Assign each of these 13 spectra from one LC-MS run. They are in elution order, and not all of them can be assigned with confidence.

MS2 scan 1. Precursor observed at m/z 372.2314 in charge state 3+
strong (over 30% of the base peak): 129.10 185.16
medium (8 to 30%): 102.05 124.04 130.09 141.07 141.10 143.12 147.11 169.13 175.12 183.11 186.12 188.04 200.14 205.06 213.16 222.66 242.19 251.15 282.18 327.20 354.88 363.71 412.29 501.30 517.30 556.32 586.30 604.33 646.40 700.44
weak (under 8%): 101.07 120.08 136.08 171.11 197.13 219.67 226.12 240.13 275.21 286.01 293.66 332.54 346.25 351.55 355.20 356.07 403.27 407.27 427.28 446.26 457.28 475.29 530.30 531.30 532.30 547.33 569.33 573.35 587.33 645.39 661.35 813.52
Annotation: y_1 (147.11); y_2 (275.21); y_3 (346.25); y_4 (475.29); y_5 (604.33); y_8++ (501.30); b_3 (412.29); y_1-H2O (129.10); y_1-NH3 (130.09); y_4-H2O (457.28); y_5-H2O++ (293.66); b_2-NH3 (282.18); b_2-H2O++ (141.10); immonium E (102.05)
Ranking:
1. LK[Carbamidomethyl]LVEEAKK (prob. 55%)
2. [Carbamidomethyl]-LKLVEEAKK (prob. 15%)
3. something unlisted (prob. 30%)
The doubt is over which residue is modified.

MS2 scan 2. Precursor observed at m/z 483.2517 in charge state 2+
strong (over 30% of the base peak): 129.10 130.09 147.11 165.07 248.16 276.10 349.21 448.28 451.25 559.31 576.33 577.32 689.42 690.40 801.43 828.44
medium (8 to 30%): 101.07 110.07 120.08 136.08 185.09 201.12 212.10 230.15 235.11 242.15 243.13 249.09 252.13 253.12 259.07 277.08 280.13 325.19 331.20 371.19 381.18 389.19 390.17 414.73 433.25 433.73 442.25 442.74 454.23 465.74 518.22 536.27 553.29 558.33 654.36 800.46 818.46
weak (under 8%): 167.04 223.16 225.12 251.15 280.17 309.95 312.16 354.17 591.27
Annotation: y_1 (147.11); y_2 (248.16); y_3 (349.21); y_4 (448.28); y_5 (577.32); y_6 (690.40); y_7 (818.46); b_2 (276.10); b_3 (389.19); b_4 (518.22); y_1-H2O (129.10); y_1-NH3 (130.09); y_2-H2O (230.15); y_3-H2O (331.20); y_5-H2O (559.31); y_7-H2O (800.46); y_7-NH3 (801.43); b_2-CH4SO (212.10); b_2-NH3 (259.07); b_3-CH4SO (325.19); parent-CH4SO++ (451.25); VT internal (201.12); QL internal (242.15); LQ[Deamidated] internal (243.13); immonium Q (101.07)
Ranking:
1. M[Oxidation]QLQ[Deamidated]VTTK (prob. 98%)

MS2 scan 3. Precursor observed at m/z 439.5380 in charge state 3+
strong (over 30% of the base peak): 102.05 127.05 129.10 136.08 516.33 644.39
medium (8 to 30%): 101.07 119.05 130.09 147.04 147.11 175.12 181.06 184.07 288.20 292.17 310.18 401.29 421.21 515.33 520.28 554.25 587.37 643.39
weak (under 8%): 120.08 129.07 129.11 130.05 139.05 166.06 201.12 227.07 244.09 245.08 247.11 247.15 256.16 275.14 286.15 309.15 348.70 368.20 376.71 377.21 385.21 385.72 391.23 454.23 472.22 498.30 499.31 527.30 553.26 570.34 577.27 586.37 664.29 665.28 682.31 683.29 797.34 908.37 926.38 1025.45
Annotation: y_1 (147.11); y_2 (310.18); y_4 (554.25); y_5 (683.29); y_6 (797.34); y_7 (926.38); y_8 (1025.45); y_9++ (577.27); b_2 (292.17); b_3 (391.23); b_4 (520.28); y_1-H2O (129.10); y_1-NH3 (130.09); y_3-H2O (421.21); y_5-H2O (665.28); y_7-H2O (908.37); b_2-NH3 (275.14); b_5-NH3++ (309.15); immonium E (102.05); immonium Y (136.08)
Ranking:
1. YKVENEDQ[Deamidated]YK (prob. 60%)
2. YKVEN[Deamidated]EDQYK (prob. 35%)
The doubt is over which residue is modified.

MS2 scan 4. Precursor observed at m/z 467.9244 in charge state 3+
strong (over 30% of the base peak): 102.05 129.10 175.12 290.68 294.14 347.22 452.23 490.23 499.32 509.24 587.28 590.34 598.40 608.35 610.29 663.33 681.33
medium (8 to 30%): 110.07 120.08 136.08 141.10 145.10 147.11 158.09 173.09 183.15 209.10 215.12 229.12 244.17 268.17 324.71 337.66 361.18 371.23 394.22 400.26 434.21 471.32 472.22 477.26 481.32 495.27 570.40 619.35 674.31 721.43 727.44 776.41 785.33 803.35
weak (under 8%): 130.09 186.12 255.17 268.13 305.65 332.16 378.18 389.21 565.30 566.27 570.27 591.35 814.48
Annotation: y_1 (175.12); y_4 (452.23); y_5 (509.24); y_6 (610.29); y_6++ (305.65); y_7 (681.33); b_2 (209.10); b_3 (394.22); b_4 (495.27); b_5 (608.35); b_6 (721.43); y_1-NH3 (158.09); y_2-NH3 (215.12); y_3-NH3 (378.18); y_4-H2O (434.21); y_7-H2O (663.33); y_7-H2O++ (332.16); y_8-H2O (776.41); b_4-H2O (477.26); b_5-H2O (590.34); K[Carbamidomethyl]TI internal (400.26); immonium H (110.07); immonium Y (136.08)
Ranking:
1. AHK[Carbamidomethyl]TIIATGGYGR (prob. 65%)
2. [Carbamidomethyl]-AHKTIIATGGYGR (prob. 5%)
3. something unlisted (prob. 30%)
The doubt is over which residue is modified.

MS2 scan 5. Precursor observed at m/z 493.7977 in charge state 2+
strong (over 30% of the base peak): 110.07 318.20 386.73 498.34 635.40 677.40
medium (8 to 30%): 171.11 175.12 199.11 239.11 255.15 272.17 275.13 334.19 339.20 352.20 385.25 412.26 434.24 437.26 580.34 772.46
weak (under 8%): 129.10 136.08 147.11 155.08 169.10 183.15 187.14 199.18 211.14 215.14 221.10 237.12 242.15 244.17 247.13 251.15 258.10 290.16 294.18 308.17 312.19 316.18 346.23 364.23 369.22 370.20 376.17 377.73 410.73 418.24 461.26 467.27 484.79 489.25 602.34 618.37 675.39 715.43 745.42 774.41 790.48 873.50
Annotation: y_1 (175.12); y_2 (272.17); y_3 (385.25); y_4 (498.34); y_5 (635.40); y_5++ (318.20); y_6 (772.46); y_6++ (386.73); y_7 (873.50); y_7++ (437.26); b_2 (215.14); b_3 (352.20); b_4 (489.25); b_5 (602.34); b_6 (715.43); y_2-NH3 (255.15); y_5-NH3 (618.37); b_3-H2O (334.19); a_2 (187.14); a_4 (461.26); parent-H2O++ (484.79); LP-CO internal (183.15); LP internal (211.14); TH-H2O internal (221.10); TH internal (239.11); HH-CO internal (247.13); HL internal (251.15); HH internal (275.13); HLL internal (364.23); THH internal (376.17); immonium H (110.07)
Ranking:
1. LTHHLLPR (prob. 99%)

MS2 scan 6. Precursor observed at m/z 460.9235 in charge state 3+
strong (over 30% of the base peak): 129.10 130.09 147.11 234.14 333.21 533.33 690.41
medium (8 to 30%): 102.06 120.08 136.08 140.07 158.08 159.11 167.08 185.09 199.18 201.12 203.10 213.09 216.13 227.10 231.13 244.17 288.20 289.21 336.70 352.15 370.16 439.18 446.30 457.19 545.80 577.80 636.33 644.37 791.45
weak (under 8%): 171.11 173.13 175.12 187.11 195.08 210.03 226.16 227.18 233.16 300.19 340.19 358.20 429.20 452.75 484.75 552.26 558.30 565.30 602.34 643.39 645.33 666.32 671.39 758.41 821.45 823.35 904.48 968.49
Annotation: y_1 (147.11); y_2 (244.17); y_5 (565.30); y_6 (636.33); y_7 (821.45); y_8 (968.49); y_8++ (484.75); y_10++ (577.80); b_2 (227.18); y_1-H2O (129.10); y_1-NH3 (130.09); y_2-H2O (226.16); y_8-CH4SO (904.48); y_10-CH4SO++ (545.80); a_2 (199.18); LSV internal (300.19); immonium Y (136.08)
Ranking:
1. LLSVM[Oxidation]K[Carbamidomethyl]AGTYPK (prob. 75%)
2. something unlisted (prob. 25%)

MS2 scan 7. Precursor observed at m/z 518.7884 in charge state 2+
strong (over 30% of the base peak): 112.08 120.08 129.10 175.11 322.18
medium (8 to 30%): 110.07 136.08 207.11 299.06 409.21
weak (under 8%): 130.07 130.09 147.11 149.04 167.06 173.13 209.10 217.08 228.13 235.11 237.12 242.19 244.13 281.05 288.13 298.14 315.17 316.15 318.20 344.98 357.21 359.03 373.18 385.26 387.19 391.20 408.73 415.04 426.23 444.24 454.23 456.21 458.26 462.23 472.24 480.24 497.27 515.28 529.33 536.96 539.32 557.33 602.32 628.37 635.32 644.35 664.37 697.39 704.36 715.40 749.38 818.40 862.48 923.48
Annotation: nothing assigned
Ranking: no reliable match

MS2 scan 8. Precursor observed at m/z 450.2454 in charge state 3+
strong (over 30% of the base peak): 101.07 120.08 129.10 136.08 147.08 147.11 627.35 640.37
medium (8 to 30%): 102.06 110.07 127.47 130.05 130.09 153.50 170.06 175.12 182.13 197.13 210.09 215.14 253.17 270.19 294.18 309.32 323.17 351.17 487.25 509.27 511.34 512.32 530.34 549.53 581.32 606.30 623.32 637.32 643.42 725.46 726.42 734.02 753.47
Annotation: y_1 (147.11); y_2 (294.18); y_4 (509.27); y_5 (623.32); b_2 (270.19); b_4 (512.32); b_5 (627.35); b_6 (726.42); y_1-H2O (129.10); y_1-NH3 (130.09); y_5-NH3 (606.30); b_2-NH3 (253.17); immonium Q (101.07); immonium F (120.08)
Ranking:
1. IRLQ[Deamidated]DVNSQFK (prob. 95%)

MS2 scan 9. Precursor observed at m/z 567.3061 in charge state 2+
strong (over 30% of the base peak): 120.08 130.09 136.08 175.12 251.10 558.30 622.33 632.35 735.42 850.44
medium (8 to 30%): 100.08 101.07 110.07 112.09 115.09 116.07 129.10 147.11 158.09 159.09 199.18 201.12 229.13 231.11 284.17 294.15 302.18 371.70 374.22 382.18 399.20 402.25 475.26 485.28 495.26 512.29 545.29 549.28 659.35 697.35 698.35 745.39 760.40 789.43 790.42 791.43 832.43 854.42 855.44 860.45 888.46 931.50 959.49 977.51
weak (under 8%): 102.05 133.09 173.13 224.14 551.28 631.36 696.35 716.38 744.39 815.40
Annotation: y_1 (175.12); y_3 (374.22); y_4 (475.26); y_5 (622.33); y_6 (735.42); y_7 (850.44); b_2 (284.17); b_3 (399.20); b_4 (512.29); b_5 (659.35); b_6 (760.40); b_7 (888.46); b_8 (959.49); y_1-NH3 (158.09); y_2-NH3 (229.13); y_7-H2O (832.43); b_3-NH3 (382.18); b_4-NH3 (495.26); b_6-H2O++ (371.70); a_1 (100.08); a_5 (631.36); a_8 (931.50); parent-H2O++ (558.30); immonium Q (101.07); immonium R-NH3 (112.09); immonium F (120.08)
Ranking:
1. [Formyl]-VRDLFTQAR (prob. 85%)
2. something unlisted (prob. 15%)

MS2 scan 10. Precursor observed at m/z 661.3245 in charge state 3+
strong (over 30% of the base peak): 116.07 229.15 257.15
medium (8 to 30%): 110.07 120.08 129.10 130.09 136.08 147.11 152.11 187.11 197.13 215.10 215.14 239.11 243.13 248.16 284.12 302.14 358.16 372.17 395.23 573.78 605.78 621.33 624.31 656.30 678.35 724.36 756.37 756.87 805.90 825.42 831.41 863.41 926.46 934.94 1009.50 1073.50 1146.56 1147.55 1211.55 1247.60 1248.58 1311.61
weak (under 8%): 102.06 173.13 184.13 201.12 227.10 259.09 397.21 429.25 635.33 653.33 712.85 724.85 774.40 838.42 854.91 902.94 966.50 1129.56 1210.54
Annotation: y_1 (147.11); y_2 (248.16); y_3 (395.23); y_5 (621.33); y_6 (678.35); y_7 (825.42); y_8 (926.46); y_9 (1073.50); y_10 (1210.54); y_10++ (605.78); y_11 (1311.61); y_11++ (656.30); y_12++ (712.85); y_13++ (756.37); y_14++ (805.90); y_15++ (863.41); y_16++ (934.94); b_2 (257.15); b_3 (372.17); y_1-H2O (129.10); y_1-NH3 (130.09); y_2-NH3++ (116.07); y_9-CH4SO (1009.50); y_10-CH4SO (1146.56); y_10-CH4SO++ (573.78); y_11-CH4SO (1247.60); y_11-CH4SO++ (624.31); y_13-CH4SO++ (724.36); y_15-CH4SO++ (831.41); y_15-NH3++ (854.91); y_16-CH4SO++ (902.94); a_2 (229.15); SI-CO internal (173.13); VS internal (187.11); IT-H2O internal (197.13); SI internal (201.12); DV internal (215.10); IT internal (215.14); PE internal (227.10); TH internal (239.11); E[Methyl]D internal (259.09); GPE internal (284.12); DVS internal (302.14); E[Methyl]DV internal (358.16); immonium E (102.06); immonium H (110.07); immonium F (120.08); y_13++ M+1 (756.87); y_10 M+1 (1211.55)
Ranking:
1. LE[Methyl]DVSITHM[Oxidation]TFGPEFTK (prob. 85%)
2. something unlisted (prob. 15%)

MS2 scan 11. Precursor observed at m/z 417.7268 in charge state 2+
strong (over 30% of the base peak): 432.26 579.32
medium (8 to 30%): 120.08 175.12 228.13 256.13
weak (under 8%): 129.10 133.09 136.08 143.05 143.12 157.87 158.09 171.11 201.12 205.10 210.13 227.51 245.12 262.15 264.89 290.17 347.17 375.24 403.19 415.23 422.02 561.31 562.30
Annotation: y_1 (175.12); y_2 (262.15); y_3 (375.24); y_4 (432.26); y_5 (579.32); y_5++ (290.17); b_2 (143.05); b_3 (256.13); b_4 (403.19); y_1-NH3 (158.09); y_2-NH3 (245.12); y_4-NH3 (415.23); y_5-H2O (561.31); y_5-NH3 (562.30); a_3 (228.13); GI-CO internal (143.12); GI internal (171.11); LS internal (201.12); FG internal (205.10); immonium F (120.08)
Ranking:
1. [Formyl]-GGIFGLSR (prob. 90%)

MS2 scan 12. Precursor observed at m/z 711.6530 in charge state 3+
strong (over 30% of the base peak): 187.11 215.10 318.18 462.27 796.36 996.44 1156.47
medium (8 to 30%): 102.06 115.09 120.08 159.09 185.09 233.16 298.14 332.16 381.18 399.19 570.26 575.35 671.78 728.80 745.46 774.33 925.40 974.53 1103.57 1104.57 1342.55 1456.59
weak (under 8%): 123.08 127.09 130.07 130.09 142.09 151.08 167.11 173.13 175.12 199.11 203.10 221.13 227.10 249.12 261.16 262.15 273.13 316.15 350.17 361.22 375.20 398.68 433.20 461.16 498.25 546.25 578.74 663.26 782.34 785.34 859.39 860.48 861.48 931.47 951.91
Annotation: y_1 (175.12); y_2 (318.18); y_3 (433.20); y_4 (570.26); y_6 (796.36); y_6++ (398.68); y_7 (925.40); y_8 (996.44); y_9 (1156.47); y_9++ (578.74); y_10 (1342.55); y_10++ (671.78); y_11 (1456.59); y_11++ (728.80); y_12++ (785.34); b_2 (215.10); b_3 (316.15); y_10-NH3++ (663.26); b_3-H2O (298.14); b_4-H2O (399.19); b_5-H2O (546.25); a_2 (187.11); TT-H2O internal (185.09); EP-CO internal (199.11); TT internal (203.10); TF-CO internal (221.13); EP internal (227.10); FL-CO internal (233.16); TF internal (249.12); FL internal (261.16); TTF-H2O internal (332.16); TTF internal (350.17); FLN internal (375.20); NWC[Carbamidomethyl] internal (461.16); immonium E (102.06); immonium F (120.08); immonium W (159.09)
Ranking:
1. DVTTFLNWC[Carbamidomethyl]AEPEHDE[Methyl]R (prob. 90%)

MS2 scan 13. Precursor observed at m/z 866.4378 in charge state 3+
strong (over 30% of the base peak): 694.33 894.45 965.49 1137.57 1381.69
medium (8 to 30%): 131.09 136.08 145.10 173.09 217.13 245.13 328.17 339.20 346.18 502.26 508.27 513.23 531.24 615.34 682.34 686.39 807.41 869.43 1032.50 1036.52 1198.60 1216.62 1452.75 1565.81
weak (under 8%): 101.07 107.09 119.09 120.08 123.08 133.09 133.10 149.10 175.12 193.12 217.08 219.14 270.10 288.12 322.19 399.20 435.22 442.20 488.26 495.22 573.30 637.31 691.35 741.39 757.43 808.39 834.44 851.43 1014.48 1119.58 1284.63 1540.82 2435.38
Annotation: y_1 (175.12); y_2 (322.19); y_3 (508.27); y_4 (637.31); y_5 (694.33); y_6 (807.41); y_7 (894.45); y_8 (965.49); y_9 (1036.52); y_10 (1137.57); y_11 (1284.63); y_12 (1381.69); y_12++ (691.35); y_13 (1452.75); y_14 (1565.81); b_2 (173.09); b_6 (531.24); b_8 (741.39); b_9 (869.43); b_10 (1032.50); b_12 (1216.62); y_12-H2O++ (682.34); b_5-H2O (442.20); b_6-H2O (513.23); b_9-H2O (851.43); b_10-H2O (1014.48); b_12-H2O (1198.60); a_2 (145.10); SE internal (217.08); PF-CO internal (217.13); PF internal (245.13); ASE internal (288.12); PFT-H2O internal (328.17); PLQ internal (339.20); PFT internal (346.18); PLQY internal (502.26); PLQYLA internal (686.39); immonium Q (101.07); immonium F (120.08); immonium Y (136.08)
Ranking:
1. TASEAAPLQYLAPFTAASIGEWFR (prob. 99%)

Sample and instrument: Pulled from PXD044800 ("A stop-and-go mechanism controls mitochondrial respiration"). Sampled organism(s): Saccharomyces cerevisiae. The study asks how assembly of respiratory complex IV and ATP synthase (complex V) is coordinated in yeast mitochondria, identifying the protein Mra1 as a brake on complex IV assembly. Mitochondria from wild-type and knockout yeast were analysed by complexome profiling (blue-native gel slices) and by differential label-free proteomics of triplicate mitochondrial preparations. The sample: material: mitochondria. Digestion protease: trypsin. What were the spectra measured on? Orbitrap Exploris 480.